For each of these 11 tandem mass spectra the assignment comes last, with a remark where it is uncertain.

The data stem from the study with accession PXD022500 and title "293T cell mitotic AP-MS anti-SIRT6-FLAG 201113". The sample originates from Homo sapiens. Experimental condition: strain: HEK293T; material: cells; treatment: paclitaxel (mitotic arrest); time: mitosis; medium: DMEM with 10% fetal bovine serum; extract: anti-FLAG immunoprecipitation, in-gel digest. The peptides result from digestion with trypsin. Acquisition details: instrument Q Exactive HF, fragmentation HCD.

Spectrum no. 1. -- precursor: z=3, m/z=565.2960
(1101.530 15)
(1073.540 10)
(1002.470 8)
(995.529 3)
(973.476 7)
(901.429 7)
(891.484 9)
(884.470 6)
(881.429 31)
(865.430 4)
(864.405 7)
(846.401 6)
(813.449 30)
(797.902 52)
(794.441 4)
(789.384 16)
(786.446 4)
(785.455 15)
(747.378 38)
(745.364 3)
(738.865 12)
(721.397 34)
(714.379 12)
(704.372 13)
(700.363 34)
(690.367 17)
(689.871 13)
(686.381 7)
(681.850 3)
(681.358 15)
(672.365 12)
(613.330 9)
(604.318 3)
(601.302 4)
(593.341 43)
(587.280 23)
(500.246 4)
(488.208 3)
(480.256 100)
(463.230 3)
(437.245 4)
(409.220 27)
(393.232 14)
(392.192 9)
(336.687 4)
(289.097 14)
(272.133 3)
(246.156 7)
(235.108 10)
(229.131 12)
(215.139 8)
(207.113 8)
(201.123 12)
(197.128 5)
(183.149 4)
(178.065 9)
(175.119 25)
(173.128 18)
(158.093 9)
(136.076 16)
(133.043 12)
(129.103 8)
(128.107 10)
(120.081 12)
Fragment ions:
mz,ion
175.119,y1
246.156,y2
409.220,y3
480.256,y4
593.341,y5
721.397,y6
881.429,y7
689.871,y11^2+
747.378,y12^2+
797.902,y13^2+
201.123,b2
587.280,b5
700.363,b6
813.449,b7
973.476,b8
1101.530,b9
158.093,y1-NH3
229.131,y2-NH3
392.192,y3-NH3
463.230,y4-NH3
704.372,y6-NH3
864.405,y7-NH3
681.358,y11-NH3^2+
738.865,y12-NH3^2+
789.384,y13-NH3^2+
173.128,a2
672.365,a6
785.455,a7
1073.540,a9
207.113,AY-CO internal
235.108,AY internal
272.133,N[Deamidated]R internal
289.097,C[Carbamidomethyl]Q internal
488.208,TN[Deamidated]RD internal
500.246,N[Deamidated]RDI internal
133.043,imm. C(cam)
136.076,imm. Y
690.367,y11^2+ iso1
Peptide: VTN[Deamidated]RDIIC[Carbamidomethyl]QIAYAR - highly likely, 90%
Neutral mass: 1692.866 Da

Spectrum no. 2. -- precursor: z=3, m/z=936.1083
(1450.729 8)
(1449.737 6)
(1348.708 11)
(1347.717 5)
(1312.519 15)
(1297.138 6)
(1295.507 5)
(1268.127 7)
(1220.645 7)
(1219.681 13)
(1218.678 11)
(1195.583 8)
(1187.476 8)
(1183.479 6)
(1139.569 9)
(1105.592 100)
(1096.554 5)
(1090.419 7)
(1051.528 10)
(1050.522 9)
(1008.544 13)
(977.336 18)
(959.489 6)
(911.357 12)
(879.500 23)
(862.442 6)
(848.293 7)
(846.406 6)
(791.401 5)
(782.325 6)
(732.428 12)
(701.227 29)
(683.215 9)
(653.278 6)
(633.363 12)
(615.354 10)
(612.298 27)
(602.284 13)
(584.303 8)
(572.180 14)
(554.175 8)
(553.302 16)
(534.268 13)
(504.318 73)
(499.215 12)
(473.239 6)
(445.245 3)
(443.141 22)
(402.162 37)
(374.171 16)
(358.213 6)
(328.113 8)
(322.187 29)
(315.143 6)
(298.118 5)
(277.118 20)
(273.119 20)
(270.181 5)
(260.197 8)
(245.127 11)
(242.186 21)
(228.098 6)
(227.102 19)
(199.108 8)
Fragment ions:
mz,ion
260.197,y2
504.318,y4
633.363,y5
732.428,y6
879.500,y7
1008.544,y8
1105.592,y9
553.302,y9^2+
1218.678,y10
1347.717,y11
273.119,b2
402.162,b3
499.215,b4
612.298,b5
1183.479,b10
1312.519,b11
242.186,y2-H2O
615.354,y5-H2O
245.127,a2
374.171,a3
584.303,a5
199.108,EP-CO internal
227.102,EP internal
277.118,EF internal
328.113,PDD internal
358.213,PFL internal
443.141,PDDD internal
473.239,PEFV internal
572.180,PDDDE internal
602.284,PEFVE internal
653.278,PLPDDD internal
701.227,PDDDEE internal
1219.681,y10 iso1
Peptide: [Carbamidomethyl]-SQEPLPDDDEEFELPEFVEPFLK - more likely than not, 75%
Neutral mass: 2805.303 Da

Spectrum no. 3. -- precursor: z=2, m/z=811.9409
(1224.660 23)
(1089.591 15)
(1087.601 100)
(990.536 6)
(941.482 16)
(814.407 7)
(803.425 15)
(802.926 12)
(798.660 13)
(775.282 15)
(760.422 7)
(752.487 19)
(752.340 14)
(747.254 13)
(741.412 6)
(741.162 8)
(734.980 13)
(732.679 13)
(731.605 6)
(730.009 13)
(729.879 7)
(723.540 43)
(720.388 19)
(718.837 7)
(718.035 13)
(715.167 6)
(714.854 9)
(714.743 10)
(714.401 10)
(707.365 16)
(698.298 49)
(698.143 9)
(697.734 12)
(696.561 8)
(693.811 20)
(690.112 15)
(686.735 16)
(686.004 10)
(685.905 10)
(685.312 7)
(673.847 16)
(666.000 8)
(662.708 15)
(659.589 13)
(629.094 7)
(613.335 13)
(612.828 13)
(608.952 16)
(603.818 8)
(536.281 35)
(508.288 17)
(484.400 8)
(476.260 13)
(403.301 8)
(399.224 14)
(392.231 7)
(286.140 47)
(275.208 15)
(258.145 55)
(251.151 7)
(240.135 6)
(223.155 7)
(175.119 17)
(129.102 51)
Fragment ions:
mz,ion
275.208,y2
403.301,y3
990.536,y8
1087.601,y9
1224.660,y10
612.828,y10^2+
286.140,b2
399.224,b3
536.281,b4
129.102,y1-H2O
729.879,b12-H2O^2+
258.145,a2
508.288,a4
802.926,precursor-H2O^2+
803.425,precursor-NH3^2+
613.335,y10^2+ iso1
Peptide: [Carbamidomethyl]-DLLHPSLEEEKKK - about even, 40%; else D[Carbamidomethyl]LLHPSLEEEKKK - less likely, 30%
Too few site-determining ions to place the modification firmly.
Neutral mass: 1621.867 Da

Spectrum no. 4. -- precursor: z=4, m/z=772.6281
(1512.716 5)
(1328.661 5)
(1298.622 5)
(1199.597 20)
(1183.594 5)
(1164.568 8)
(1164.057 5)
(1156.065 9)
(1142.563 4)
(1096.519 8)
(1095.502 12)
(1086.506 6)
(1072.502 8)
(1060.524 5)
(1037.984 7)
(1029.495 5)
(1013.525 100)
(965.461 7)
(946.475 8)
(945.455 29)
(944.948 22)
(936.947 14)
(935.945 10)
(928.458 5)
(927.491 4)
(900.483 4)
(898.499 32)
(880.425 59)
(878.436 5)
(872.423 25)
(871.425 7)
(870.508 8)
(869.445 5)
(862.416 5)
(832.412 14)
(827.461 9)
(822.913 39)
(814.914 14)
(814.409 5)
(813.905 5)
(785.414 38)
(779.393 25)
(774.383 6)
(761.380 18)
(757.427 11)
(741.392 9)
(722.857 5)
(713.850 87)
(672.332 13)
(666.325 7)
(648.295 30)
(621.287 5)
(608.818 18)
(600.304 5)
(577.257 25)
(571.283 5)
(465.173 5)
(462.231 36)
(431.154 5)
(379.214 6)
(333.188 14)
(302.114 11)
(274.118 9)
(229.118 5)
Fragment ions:
mz,ion
333.188,y3
462.231,y4
577.257,y5
648.295,y6
761.380,y7
832.412,y8
1060.524,y10
608.818,y11^2+
666.325,y12^2+
722.857,y13^2+
779.393,y14^2+
822.913,y15^2+
880.425,y16^2+
944.948,y17^2+
1037.984,y18^2+
1095.502,y19^2+
571.283,b5
672.332,b6
785.414,b7
898.499,b8
1013.525,b9
1199.597,b10
600.304,b10^2+
1328.661,b11
1164.057,b20^2+
814.409,y8-H2O
927.491,y9-H2O
713.850,y13-H2O^2+
813.905,y15-H2O^2+
871.425,y16-H2O^2+
935.945,y17-H2O^2+
1086.506,y19-H2O^2+
870.508,a8
229.118,LD internal
274.118,DW-CO internal
302.114,DW internal
431.154,DWE internal
945.455,y17^2+ iso1
1164.568,b20^2+ iso1
Peptide: GELRDTILDWEDSLP[Oxidation]DRDLALADEASR - highly likely, 90%
Neutral mass: 3086.483 Da

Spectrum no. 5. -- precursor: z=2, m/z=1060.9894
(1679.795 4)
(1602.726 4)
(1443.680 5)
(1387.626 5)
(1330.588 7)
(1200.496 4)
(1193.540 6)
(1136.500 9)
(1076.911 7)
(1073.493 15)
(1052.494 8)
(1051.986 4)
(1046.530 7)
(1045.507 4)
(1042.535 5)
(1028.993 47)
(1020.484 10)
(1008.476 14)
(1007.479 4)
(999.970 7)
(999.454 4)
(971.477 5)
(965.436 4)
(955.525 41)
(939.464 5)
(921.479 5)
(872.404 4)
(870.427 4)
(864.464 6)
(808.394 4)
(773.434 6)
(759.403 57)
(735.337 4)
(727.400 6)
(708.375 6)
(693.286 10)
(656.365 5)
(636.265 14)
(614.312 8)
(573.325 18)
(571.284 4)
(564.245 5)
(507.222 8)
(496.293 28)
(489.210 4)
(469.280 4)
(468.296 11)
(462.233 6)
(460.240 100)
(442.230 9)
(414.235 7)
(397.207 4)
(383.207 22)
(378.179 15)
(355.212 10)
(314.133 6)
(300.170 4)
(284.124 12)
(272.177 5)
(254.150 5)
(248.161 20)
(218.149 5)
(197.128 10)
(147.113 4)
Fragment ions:
mz,ion
147.113,y1
218.149,y2
378.179,y3
507.222,y4
636.265,y5
735.337,y6
1200.496,y10
921.479,b7
872.404,b14^2+
489.210,y4-H2O
965.436,y8-CH4SO
1136.500,y10-CH4SO
1679.795,b14-CH4SO
1051.986,precursor-H2O^2+
1052.494,precursor-H2O^2+ iso1
Peptide: DK[Glutaryl]LAELHGNM[Oxidation]FVEEC[Carbamidomethyl]AK - less likely, 30%
Neutral mass: 2119.964 Da

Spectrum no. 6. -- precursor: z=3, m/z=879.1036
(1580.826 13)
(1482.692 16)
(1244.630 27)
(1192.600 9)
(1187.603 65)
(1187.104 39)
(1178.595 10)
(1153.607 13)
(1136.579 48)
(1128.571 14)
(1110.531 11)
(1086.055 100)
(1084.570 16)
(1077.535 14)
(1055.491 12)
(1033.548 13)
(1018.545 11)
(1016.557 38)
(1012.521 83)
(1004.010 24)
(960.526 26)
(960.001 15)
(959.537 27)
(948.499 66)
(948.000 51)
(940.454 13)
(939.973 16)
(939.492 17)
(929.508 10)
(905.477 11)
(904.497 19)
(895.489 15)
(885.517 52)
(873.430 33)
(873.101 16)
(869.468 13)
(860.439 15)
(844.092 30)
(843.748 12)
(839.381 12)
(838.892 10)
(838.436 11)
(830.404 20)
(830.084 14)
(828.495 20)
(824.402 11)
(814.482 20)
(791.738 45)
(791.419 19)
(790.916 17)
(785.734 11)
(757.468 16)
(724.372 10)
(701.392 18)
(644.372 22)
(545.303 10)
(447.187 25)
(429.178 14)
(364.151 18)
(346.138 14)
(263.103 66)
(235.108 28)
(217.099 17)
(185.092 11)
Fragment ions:
mz,ion
545.303,y4
644.372,y5
757.468,y6
828.495,y7
959.537,y8
1153.607,y9
1580.826,y13
790.916,y13^2+
904.497,y15^2+
948.000,y16^2+
1012.521,y17^2+
1086.055,y18^2+
1136.579,y19^2+
1187.104,y20^2+
791.738,y20^3+
1244.630,y21^2+
830.084,y21^3+
263.103,b2
364.151,b3
1055.491,b9
1482.692,b13
838.892,b14^2+
895.489,y15-H2O^2+
939.492,y16-NH3^2+
1004.010,y17-NH3^2+
1077.535,y18-NH3^2+
1178.595,y20-NH3^2+
346.138,b3-H2O
447.187,b4-H2O
235.108,a2
873.101,precursor-H2O^3+
873.430,precursor-NH3^3+
791.419,y13^2+ iso1
948.499,y16^2+ iso1
1187.603,y20^2+ iso1
Peptide: FDTTFESARPTQTH[Carbamidomethyl]MALVQLER - about even, 60%; else FDTTFESARPTQTHM[Carbamidomethyl]ALVQLER - less likely, 10%
Too few site-determining ions to place the modification firmly.
Neutral mass: 2634.289 Da

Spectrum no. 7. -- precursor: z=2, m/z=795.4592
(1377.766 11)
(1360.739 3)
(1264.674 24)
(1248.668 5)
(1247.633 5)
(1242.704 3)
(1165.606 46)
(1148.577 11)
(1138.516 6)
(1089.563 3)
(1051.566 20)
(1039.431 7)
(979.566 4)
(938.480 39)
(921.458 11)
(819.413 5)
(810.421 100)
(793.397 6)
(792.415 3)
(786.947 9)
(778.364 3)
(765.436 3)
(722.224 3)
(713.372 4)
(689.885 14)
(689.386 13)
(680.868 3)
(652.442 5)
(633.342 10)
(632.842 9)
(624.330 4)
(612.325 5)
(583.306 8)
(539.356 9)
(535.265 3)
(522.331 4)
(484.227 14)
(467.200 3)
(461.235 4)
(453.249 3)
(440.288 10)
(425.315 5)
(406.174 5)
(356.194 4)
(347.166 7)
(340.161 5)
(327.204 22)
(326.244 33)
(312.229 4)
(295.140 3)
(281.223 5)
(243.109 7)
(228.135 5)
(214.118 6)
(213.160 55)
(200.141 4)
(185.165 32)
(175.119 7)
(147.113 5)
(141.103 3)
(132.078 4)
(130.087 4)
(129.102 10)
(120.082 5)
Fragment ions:
mz,ion
175.119,y1
347.166,y2
484.227,y3
612.325,y4
713.372,y5
810.421,y6
938.480,y7
1051.566,y8
1165.606,y9
583.306,y9^2+
1264.674,y10
632.842,y10^2+
1377.766,y11
689.386,y11^2+
213.160,b2
326.244,b3
425.315,b4
539.356,b5
652.442,b6
467.200,y3-NH3
792.415,y6-H2O
793.397,y6-NH3
921.458,y7-NH3
461.235,y7-NH3^2+
1148.577,y9-NH3
624.330,y10-NH3^2+
1360.739,y11-NH3
680.868,y11-NH3^2+
522.331,b5-NH3
185.165,a2
786.947,precursor-NH3^2+
200.141,NL-CO internal
214.118,VN internal
228.135,NL internal
312.229,VIV internal
327.204,IVN internal
356.194,NLQ internal
440.288,IVNL internal
453.249,NLQP internal
633.342,y10^2+ iso1
689.885,y11^2+ iso1
Peptide: LVIVNLQPTKHD[Carbamidomethyl]R - about even, 60%; else LVIVNLQPTKH[Carbamidomethyl]DR - less likely, 10%
Too few site-determining ions to place the modification firmly.
Neutral mass: 1588.904 Da

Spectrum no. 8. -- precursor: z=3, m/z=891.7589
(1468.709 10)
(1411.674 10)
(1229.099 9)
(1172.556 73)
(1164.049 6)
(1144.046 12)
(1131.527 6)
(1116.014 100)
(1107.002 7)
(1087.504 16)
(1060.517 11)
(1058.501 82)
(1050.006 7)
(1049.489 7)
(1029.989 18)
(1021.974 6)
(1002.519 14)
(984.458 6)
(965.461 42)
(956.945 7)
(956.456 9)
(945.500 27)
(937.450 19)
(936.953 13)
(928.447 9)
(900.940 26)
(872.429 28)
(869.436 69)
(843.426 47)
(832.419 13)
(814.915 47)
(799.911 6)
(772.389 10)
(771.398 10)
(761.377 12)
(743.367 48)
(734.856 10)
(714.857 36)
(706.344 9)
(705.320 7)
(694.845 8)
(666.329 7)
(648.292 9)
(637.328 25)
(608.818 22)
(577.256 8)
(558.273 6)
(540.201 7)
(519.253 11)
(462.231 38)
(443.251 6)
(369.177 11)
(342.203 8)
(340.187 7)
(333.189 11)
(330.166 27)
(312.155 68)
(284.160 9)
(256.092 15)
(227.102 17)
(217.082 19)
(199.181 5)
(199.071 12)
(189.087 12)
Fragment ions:
mz,ion
333.189,y3
462.231,y4
577.256,y5
648.292,y6
761.377,y7
832.419,y8
945.500,y9
1060.517,y10
608.818,y11^2+
666.329,y12^2+
714.857,y13^2+
771.398,y14^2+
814.915,y15^2+
900.940,y16^2+
965.461,y17^2+
1058.501,y18^2+
1116.014,y19^2+
1172.556,y20^2+
1229.099,y21^2+
217.082,b2
330.166,b3
443.251,b4
558.273,b5
956.945,b16^2+
743.367,y7-H2O
1411.674,y13-NH3
706.344,y13-NH3^2+
956.456,y17-H2O^2+
1049.489,y18-H2O^2+
1107.002,y19-H2O^2+
1164.049,y20-NH3^2+
199.071,b2-H2O
312.155,b3-H2O
189.087,a2
342.203,ILD internal
Peptide: DTILDWED[Carbamidomethyl]SLPDRDLALADEASR - less likely, 25%; else DTILDWE[Carbamidomethyl]DSLPDRDLALADEASR - less likely, 20%; else DTILDWEDSLPD[Carbamidomethyl]RDLALADEASR - less likely, 20%; else DTILDWEDSLPDRD[Carbamidomethyl]LALADEASR - less likely, 5%
Too few site-determining ions to place the modification firmly.
Neutral mass: 2672.255 Da

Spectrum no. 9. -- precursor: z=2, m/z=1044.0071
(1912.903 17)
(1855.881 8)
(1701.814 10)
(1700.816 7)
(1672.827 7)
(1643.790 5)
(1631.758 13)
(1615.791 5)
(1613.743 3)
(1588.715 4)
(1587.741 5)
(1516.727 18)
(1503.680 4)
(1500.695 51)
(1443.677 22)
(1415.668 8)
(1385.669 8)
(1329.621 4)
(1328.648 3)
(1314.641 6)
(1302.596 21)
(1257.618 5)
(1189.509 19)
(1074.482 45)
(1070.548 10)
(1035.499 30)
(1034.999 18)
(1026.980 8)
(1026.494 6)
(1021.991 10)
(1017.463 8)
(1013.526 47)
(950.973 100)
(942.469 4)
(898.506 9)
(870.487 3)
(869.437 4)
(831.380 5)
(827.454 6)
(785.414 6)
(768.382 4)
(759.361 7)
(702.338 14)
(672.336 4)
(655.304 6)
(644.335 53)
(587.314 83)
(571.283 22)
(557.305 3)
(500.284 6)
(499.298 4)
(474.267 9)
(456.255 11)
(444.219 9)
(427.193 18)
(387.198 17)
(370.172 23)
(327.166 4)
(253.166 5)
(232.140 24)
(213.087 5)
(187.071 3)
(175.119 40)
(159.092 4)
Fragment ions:
mz,ion
175.119,y1
387.198,y3
500.284,y4
587.314,y5
702.338,y6
1074.482,y8
1189.509,y9
1302.596,y10
1415.668,y11
1516.727,y12
1631.758,y13
950.973,y15^2+
187.071,b2
456.255,b4
571.283,b5
672.336,b6
785.414,b7
898.506,b8
1013.526,b9
1385.669,b11
1500.695,b12
1587.741,b13
1700.816,b14
1912.903,b16
370.172,y3-NH3
1613.743,y13-H2O
655.304,b6-NH3
768.382,b7-NH3
644.335,a6
1672.827,a14
1034.999,precursor-H2O^2+
1035.499,precursor-NH3^2+
213.087,PD internal
159.092,imm. W
1701.814,b14 iso1
Peptide: GELRDTILDWE[Carbamidomethyl]DSLPDR - less likely, 35%; else GELRDTILDWED[Carbamidomethyl]SLPDR - less likely, 25%
Too few site-determining ions to place the modification firmly.
Neutral mass: 2086.000 Da

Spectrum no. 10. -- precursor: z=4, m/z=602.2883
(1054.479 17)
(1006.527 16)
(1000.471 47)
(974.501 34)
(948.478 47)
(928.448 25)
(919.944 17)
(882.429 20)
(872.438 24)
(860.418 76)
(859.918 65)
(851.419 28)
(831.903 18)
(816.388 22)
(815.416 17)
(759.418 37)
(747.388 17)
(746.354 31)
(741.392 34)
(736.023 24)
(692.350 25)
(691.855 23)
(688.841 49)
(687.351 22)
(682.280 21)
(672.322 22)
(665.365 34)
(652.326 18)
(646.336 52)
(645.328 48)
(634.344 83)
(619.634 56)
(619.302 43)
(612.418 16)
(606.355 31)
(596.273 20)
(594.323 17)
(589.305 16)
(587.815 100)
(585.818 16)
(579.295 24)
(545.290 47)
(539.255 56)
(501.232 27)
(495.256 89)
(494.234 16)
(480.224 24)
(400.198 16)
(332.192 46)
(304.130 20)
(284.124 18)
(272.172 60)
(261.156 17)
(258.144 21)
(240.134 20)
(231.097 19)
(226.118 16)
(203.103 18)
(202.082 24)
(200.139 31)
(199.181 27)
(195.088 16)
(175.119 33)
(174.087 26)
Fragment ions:
mz,ion
332.192,y3
495.256,y4
594.323,y5
665.365,y6
851.419,y8
948.478,y9
645.328,y12^2+
688.841,y13^2+
746.354,y14^2+
859.918,y17^2+
928.448,y18^2+
619.302,y18^3+
652.326,y19^3+
202.082,b2
258.144,y2-NH3
579.295,y11-H2O^2+
919.944,y18-NH3^2+
174.087,a2
284.124,PAD internal
400.198,YVH internal
619.634,y18^3+ iso1
860.418,y17^2+ iso1
Peptide: NSSYVHGGLDSNGK[Acetyl]PADAVYGQK - about even, 50%
Neutral mass: 2405.124 Da

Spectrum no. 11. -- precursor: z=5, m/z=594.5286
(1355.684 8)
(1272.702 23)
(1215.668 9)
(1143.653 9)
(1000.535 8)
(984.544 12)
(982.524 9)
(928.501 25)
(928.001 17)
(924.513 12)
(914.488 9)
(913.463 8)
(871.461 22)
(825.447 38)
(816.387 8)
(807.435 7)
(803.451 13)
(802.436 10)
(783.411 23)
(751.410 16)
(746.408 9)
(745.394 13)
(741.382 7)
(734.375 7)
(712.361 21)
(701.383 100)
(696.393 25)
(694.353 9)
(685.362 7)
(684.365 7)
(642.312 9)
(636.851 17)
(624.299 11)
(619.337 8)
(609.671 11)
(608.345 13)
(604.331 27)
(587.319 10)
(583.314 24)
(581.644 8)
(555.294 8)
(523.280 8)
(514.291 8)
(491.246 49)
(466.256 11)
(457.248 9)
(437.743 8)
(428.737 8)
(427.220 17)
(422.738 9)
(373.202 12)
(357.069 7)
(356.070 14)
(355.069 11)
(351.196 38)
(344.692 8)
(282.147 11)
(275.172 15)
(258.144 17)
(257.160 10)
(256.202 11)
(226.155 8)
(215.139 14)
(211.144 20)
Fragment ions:
mz,ion
275.172,y2
491.246,y4
604.331,y5
701.383,y6
351.196,y6^2+
802.436,y7
1000.535,y9
226.155,b2
344.692,b6^2+
437.743,b8^2+
1215.668,b11
608.345,b11^2+
807.435,b14^2+
581.644,b15^3+
928.501,b16^2+
619.337,b16^3+
257.160,y2-H2O
258.144,y2-NH3
684.365,y6-NH3
982.524,y9-H2O
428.737,b8-H2O^2+
427.220,PISE internal
Peptide: KPLPDHVSIVEPK[Carboxymethyl]DEILPTTPISEQK - less likely, 35%
Neutral mass: 2967.607 Da